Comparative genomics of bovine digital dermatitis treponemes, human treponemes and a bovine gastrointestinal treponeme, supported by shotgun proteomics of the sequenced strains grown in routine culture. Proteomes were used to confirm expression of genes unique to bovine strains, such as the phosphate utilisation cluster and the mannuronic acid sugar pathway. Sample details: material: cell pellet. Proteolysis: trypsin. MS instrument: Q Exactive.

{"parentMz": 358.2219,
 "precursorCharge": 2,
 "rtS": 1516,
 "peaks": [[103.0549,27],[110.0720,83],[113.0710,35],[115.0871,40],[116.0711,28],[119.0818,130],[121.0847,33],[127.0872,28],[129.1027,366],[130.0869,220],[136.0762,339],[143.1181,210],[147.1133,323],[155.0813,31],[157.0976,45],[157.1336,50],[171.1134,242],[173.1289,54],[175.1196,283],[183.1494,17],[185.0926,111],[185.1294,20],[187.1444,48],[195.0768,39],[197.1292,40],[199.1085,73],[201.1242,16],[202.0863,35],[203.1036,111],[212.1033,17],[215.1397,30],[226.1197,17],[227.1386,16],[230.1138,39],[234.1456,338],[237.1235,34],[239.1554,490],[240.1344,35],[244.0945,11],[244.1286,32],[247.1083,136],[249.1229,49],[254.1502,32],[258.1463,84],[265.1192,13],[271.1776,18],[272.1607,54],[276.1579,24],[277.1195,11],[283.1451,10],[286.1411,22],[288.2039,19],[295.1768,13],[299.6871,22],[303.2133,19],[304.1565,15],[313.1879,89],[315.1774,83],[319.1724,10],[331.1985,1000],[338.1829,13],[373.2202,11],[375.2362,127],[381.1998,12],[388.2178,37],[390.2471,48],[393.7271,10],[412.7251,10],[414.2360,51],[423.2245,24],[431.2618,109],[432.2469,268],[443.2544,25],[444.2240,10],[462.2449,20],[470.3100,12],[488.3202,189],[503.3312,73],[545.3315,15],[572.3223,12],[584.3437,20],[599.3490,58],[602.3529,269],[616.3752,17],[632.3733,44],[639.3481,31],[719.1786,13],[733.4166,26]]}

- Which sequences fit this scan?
  1. LGITPSK (very high, 99%)

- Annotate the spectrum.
  129.1027 -> y1-H2O+, 130.0869 -> y1-NH3+, 143.1181 -> a2+, 147.1133 -> y1+, 157.0976 -> internal PS-CO, 171.1134 -> b2+, 185.0926 -> internal PS, 187.1444 -> internal IT-CO, 197.1292 -> internal IT-H2O, 199.1085 -> internal TP, 215.1397 -> internal IT, 234.1456 -> y2+, 286.1411 -> internal TPS, 313.1879 -> y3-H2O+, 331.1985 -> y3+, 414.2360 -> y4-H2O+, 432.2469 -> y4+, 545.3315 -> y5+, 584.3437 -> y6-H2O+, 602.3529 -> y6+
Further peaks fit a co-eluting peptide: GTLATEISKR (3+, m/z 359.21): 175.1196 -> y1+, 272.1607 -> b3+, 303.2133 -> y2+, 390.2471 -> y3+, 503.3312 -> y4+, 632.3733 -> y5+